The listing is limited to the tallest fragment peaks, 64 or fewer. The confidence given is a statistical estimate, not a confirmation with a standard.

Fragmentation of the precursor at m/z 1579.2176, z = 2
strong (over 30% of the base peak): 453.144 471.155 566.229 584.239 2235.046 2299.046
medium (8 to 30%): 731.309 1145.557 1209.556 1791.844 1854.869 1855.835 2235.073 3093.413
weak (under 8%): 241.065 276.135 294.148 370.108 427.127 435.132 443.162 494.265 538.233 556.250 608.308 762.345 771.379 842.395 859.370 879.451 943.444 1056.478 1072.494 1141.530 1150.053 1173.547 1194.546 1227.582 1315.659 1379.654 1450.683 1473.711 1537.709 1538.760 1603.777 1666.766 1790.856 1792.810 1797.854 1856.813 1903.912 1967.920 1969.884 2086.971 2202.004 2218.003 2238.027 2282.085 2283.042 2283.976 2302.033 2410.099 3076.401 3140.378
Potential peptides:
1. C(pyrocam)PETLFQPSFIGMESAGIHETAYNSIM(ox)K | favoured, 75%
Peak labels:
b5-H2O 566.229
b4-H2O 453.144
b5 584.239
y21 2299.046
b4 471.155
b6 731.309
y21-CH4SO 2235.073
y10 1209.556
y10-CH4SO 1145.557
y17 1854.869
y22-NH3 2410.099
y2 294.148
y12 1379.654
y21^2 1150.053
y8 943.444
y9 1072.494
y18 1967.920
a4 443.162
b2 241.065
y13 1450.683
b3 370.108
y12-CH4SO 1315.659
int FQ 276.135
y4 494.265
y21-NH3^2 1141.530
y14 1537.709
y21-NH3 2282.085
y5 608.308
y20 2202.004
y7 842.395
b7 859.370
y8-CH4SO 879.451
y15 1666.766
y18-CH4SO 1903.912
y6 771.379

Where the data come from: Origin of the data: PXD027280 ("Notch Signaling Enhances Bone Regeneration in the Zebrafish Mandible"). Organism(s): Danio rerio. Sample details: material: regenerating mandible tissue. The digest was prepared with trypsin. Acquisition was done on Q Exactive HF. Note that fragments of known charge are reported as if singly charged.